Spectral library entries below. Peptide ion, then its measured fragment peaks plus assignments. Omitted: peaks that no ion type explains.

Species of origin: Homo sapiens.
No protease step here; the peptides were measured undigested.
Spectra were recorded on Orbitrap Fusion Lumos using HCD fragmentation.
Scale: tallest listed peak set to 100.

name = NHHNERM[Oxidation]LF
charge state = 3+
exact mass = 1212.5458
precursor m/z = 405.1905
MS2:
110.072/32 [H immonium]
120.081/100 [F immonium]
166.086/47 [y1]
195.088/7 [b3^2]
235.083/20 [b2-17]
252.109/37 [b2]
275.126/4 [int(HH)]
279.171/4 [y2]
371.158/9 [b3-18]
386.168/14 [b6-17^2]
389.169/8 [b3]
394.681/27 [b6^2]
459.687/9 [b7-17^2]
468.199/17 [b7^2]
518.310/5 [y4-64]
647.354/5 [y5-64]
761.393/9 [y6-64]
$$$$
Confidence in the match: confident

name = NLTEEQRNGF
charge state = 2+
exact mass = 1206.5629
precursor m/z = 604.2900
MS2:
120.081/11 [F immonium]
166.086/4 [y1]
200.139/59 [a2]
203.103/7 [int(TE-28)]
211.108/4 [b2-17]
213.087/3 [int(TE-18)]
215.139/6 [int(LT)]
228.135/21 [b2]
231.098/5 [int(TE)]
311.172/5 [b3-18]
320.124/3 [y3-17]
329.181/5 [b3]
493.255/8 [y4]
543.254/5 [int(EEQR)]
595.283/8 [parent-18^2]
621.310/13 [y5]
732.344/3 [y6-18]
750.351/20 [y6]
861.381/4 [y7-18]
879.395/35 [y7]
962.435/6 [y8-18]
963.414/9 [y8-17]
980.443/100 [y8]
$$$$
Confidence in the match: confident

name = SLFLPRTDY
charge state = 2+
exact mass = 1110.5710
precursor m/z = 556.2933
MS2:
120.081/25 [F immonium]
136.076/4 [Y immonium]
173.129/68 [a2]
182.081/3 [y1]
201.123/31 [b2]
233.165/16 [int(LF-28)]
254.161/1 [int(PR)]
261.160/6 [int(LF)]
326.158/4 [y5^2]
330.182/1 [b3-18]
348.192/21 [b3]
470.236/5 [int(PRTD)]
537.228/1 [y4-17]
554.256/2 [y4]
634.284/4 [y5-17]
651.310/100 [y5]
764.394/39 [y6]
893.450/1 [y7-18]
911.463/92 [y7]
930.508/2 [b8]
$$$$
Confidence in the match: confident

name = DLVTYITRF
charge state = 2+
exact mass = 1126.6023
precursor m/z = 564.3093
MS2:
120.081/3 [F immonium]
136.076/7 [Y immonium]
166.086/4 [y1]
201.124/73 [a2]
229.118/55 [b2]
237.123/2 [int(TY-28)]
265.118/2 [int(TY)]
322.188/2 [y2]
328.186/9 [b3]
406.209/1 [y3-17]
411.224/4 [b4-18]
423.236/10 [y3]
429.235/4 [b4]
441.248/2 [y7-18^2]
536.319/21 [y4]
574.287/2 [b5-18]
699.383/41 [y5]
782.418/2 [y6-18]
800.431/100 [y6]
881.483/2 [y7-18]
899.500/38 [y7]
962.532/3 [b8]
$$$$
Confidence in the match: confident